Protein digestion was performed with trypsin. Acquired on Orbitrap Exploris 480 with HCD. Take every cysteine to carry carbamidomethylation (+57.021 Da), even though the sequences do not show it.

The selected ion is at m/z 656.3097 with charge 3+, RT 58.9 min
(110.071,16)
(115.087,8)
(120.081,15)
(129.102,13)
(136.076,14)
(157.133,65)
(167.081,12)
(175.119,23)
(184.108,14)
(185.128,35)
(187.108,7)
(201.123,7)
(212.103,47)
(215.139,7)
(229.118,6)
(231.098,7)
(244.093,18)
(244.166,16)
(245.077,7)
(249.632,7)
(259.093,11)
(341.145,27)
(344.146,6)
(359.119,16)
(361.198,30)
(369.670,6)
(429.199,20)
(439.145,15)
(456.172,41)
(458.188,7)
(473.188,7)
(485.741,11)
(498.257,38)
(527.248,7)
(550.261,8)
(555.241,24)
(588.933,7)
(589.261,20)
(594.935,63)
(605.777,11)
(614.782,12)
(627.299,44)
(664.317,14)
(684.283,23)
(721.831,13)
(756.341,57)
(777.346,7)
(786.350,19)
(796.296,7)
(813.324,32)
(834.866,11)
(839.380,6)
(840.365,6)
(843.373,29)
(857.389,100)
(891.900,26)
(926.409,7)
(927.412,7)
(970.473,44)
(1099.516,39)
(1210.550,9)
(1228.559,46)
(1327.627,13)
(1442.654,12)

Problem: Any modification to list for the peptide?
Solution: No, there is none to report.

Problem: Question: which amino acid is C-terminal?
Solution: Arginine [R].

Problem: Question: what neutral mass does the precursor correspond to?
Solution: The m/z less the proton mass (1.00728), all multiplied by 3, is 1965.907 Da.

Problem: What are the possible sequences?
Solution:
  LAPNEDVEELTEEHWR [99%]

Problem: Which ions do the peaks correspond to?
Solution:
110.071	immonium H
157.133	a2
175.119	y1
184.108	int PN-CO
185.128	b2
201.123	int VE-CO
212.103	int PN
215.139	int LT
229.118	int VE
231.098	int TE
244.093	int NE
245.077	int ED
249.632	y3++
259.093	int EE
341.145	int PNE
344.146	int EDV
359.119	int NED
361.198	y2
369.670	y5-H2O++
429.199	y6++
456.172	int PNED
458.188	int NEDV
473.188	int EDVE
485.741	y7++
498.257	y3
550.261	y8++
555.241	int PNEDV
594.935	y14+++
605.777	y9-H2O++
614.782	y9++
627.299	y4
664.317	y10++
684.283	int PNEDVE
721.831	y11++
756.341	y5
777.346	y12-H2O++
786.350	y12++
834.866	y13-NH3++
839.380	y6-H2O
840.365	y6-NH3
843.373	y13++
857.389	y6
891.900	y14++
927.412	y15++
970.473	y7
1099.516	y8
1210.550	y9-H2O
1228.559	y9
1327.627	y10
1442.654	y11